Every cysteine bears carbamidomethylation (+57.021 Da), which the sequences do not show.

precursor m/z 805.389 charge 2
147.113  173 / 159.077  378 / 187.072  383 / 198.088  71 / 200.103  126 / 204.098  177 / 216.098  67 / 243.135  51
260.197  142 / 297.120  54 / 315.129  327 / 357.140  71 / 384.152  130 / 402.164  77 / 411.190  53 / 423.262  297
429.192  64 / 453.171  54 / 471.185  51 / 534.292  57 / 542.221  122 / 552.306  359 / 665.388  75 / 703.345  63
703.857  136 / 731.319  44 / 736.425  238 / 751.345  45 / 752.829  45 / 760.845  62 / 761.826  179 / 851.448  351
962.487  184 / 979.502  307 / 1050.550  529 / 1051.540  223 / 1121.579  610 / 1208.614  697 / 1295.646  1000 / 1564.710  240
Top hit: DAQSSAAQN(deam)ALEYLK
Estimated confidence: 0.99
PTMs: deamidation on N9
Chemical formula: C68H108N18O27
Theoretical neutral mass: 1608.7631 Da
Explained intensity: 83%
Observed mass: 1608.763 Da
Stretches of unproven order: D1-A2
What each peak is:
* 147.113 = y1
* 159.077 = a2
* 187.072 = b2
* 198.088 = QS-H2O internal
* 200.103 = AQ internal
* 216.098 = QS internal
* 243.135 = LE internal
* 260.197 = y2
* 297.120 = b3-H2O
* 315.129 = b3
* 384.152 = b4-H2O
* 402.164 = b4
* 423.262 = y3
* 471.185 = b5-H2O
* 534.292 = y4-H2O
* 542.221 = b6-H2O
* 552.306 = y4
* 665.388 = y5
* 703.345 = y13-H2O(2+)
* 736.425 = y6
* 851.448 = y7
* 962.487 = y8-NH3
* 979.502 = y8
* 1050.550 = y9
* 1121.579 = y10
* 1208.614 = y11
* 1295.646 = y12

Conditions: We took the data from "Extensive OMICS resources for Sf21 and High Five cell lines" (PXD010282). The study covers Spodoptera frugiperda and Trichoplusia ni. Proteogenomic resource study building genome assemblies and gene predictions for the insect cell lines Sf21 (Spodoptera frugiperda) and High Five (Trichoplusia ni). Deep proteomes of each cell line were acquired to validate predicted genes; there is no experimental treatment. Conditions of this sample: strain: High Five; material: cells; extract: tryptic peptides, high pH reversed-phase prefractionated; method: MaxQuant Andromeda peak list, HCD FTMS. The protein sample was treated with trypsin for digestion. Fragments with a clear isotope pattern were recalculated as singly charged ions.